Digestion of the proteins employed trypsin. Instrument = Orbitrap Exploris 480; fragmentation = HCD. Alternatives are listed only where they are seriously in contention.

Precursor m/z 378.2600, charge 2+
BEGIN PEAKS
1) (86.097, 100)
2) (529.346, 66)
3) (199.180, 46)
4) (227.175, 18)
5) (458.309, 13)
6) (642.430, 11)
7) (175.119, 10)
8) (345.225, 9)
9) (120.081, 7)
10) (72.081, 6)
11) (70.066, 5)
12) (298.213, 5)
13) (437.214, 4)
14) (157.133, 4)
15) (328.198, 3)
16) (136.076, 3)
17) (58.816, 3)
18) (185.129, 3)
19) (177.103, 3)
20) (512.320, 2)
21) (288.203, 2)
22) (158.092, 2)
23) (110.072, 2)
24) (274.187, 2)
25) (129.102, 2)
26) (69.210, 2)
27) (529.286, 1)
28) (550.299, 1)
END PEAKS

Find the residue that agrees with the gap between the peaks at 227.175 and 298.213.
It works out to 71.038, which fits alanine (A) (residue mass 71.037).

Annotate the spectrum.
  86.10 imm. L/I
  157.13 int LA-CO
  158.09 y1-NH3
  175.12 y1
  185.13 int LA
  199.18 a2
  227.18 b2
  288.20 y2
  298.21 b3
  328.20 y3-NH3
  345.23 y3
  458.31 y4
  512.32 y5-NH3
  529.35 y5
  642.43 y6

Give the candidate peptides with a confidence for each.
LLALGLR
Certainty: 85%
Alternatives: LLAILGR (10%)
Another sequence also explains some of the peaks.

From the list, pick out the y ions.
y1, y2, y3, y4, y5 and y6.